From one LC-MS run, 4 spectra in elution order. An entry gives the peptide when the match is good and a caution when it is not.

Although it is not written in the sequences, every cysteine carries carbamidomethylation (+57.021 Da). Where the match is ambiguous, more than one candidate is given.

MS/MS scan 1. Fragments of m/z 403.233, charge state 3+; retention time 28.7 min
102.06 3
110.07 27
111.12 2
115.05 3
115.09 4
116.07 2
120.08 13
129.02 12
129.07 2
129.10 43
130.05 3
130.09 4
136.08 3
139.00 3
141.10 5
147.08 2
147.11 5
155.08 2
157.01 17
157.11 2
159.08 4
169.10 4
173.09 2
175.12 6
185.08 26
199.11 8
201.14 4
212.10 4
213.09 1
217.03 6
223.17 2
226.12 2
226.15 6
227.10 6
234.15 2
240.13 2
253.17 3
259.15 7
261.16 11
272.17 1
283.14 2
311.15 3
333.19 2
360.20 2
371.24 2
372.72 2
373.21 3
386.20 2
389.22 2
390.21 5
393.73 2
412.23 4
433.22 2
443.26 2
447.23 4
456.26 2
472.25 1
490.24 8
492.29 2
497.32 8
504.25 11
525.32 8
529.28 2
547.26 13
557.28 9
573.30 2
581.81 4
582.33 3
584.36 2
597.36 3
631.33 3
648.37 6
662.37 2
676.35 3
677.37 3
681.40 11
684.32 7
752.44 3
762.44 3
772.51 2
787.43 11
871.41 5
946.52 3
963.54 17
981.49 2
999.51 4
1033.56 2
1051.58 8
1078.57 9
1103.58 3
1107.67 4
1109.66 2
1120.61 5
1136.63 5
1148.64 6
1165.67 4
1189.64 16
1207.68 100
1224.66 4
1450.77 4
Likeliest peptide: unassigned
Neutral mass: 1206.677 Da

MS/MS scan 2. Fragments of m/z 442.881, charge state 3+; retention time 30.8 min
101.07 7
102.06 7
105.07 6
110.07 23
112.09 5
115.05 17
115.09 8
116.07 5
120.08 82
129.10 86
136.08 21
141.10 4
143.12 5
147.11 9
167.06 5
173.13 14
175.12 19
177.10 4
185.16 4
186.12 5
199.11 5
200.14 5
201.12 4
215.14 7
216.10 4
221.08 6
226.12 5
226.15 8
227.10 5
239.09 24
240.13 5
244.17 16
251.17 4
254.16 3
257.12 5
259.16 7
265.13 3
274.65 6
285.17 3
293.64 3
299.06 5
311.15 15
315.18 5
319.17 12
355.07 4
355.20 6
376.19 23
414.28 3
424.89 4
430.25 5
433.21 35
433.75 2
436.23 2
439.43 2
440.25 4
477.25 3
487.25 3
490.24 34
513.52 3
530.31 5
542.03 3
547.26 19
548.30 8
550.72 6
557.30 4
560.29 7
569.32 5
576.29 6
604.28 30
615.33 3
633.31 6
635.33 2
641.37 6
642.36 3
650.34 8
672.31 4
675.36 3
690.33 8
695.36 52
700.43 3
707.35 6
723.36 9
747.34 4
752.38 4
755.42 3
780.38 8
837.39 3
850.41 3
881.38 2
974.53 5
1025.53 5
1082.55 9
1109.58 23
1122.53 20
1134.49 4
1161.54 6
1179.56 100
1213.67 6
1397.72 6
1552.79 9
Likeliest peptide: FGDTRDSSLGGSK
Posterior probability: 30%
Neutral mass: 1325.621 Da
Ions assigned: R-NH3 immonium (112.09), F immonium (120.08), y1-H2O (129.10), y1 (147.11), a2 (177.10), y6^2 (274.65), b9^2 (490.24), b11^2 (547.26), y6 (548.30), y7 (635.33), y11 (1122.53), y12-H2O (1161.54), y12 (1179.56)

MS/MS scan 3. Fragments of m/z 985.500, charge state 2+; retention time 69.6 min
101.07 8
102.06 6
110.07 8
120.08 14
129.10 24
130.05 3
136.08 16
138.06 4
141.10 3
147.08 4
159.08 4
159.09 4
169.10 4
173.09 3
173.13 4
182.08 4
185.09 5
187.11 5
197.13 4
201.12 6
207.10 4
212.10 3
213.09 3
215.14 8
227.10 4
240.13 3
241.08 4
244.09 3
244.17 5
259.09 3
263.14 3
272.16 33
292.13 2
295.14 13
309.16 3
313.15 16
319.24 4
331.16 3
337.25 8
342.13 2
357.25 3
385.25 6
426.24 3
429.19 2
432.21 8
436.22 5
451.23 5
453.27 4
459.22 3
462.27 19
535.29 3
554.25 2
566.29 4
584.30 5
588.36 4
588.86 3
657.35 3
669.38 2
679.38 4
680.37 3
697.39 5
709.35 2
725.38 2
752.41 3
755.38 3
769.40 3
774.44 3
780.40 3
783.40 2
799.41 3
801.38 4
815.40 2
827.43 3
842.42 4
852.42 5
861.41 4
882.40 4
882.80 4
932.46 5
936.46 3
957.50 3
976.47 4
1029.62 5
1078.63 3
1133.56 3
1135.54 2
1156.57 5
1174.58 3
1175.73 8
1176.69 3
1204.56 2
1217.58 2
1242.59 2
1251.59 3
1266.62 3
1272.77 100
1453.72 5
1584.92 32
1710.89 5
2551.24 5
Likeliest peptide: not identified
Neutral mass: 1968.985 Da

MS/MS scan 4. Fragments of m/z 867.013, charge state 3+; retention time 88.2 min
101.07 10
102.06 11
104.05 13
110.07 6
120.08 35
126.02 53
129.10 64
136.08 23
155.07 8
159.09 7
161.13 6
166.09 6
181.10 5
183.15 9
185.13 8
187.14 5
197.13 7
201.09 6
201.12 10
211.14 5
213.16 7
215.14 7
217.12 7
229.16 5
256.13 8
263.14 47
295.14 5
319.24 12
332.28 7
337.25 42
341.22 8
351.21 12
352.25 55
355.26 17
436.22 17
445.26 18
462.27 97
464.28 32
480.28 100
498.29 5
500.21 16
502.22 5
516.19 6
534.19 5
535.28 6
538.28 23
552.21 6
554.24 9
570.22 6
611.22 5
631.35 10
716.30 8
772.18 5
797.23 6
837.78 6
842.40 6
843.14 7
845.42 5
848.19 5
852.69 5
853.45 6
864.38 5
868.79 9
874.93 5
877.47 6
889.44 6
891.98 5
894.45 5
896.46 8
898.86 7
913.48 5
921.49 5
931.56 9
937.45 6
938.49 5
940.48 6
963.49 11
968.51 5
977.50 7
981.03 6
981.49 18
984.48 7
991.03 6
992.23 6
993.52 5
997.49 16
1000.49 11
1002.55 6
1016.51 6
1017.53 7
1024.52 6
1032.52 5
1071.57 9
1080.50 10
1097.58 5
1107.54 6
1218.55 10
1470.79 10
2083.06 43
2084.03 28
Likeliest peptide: no peptide assigned
Neutral mass: 2598.017 Da

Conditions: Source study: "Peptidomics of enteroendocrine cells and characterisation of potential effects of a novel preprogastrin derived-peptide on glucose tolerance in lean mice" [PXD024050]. The origin of the sample is Mus musculus. These are peptides measured without any protease digest. Measured on Q Exactive.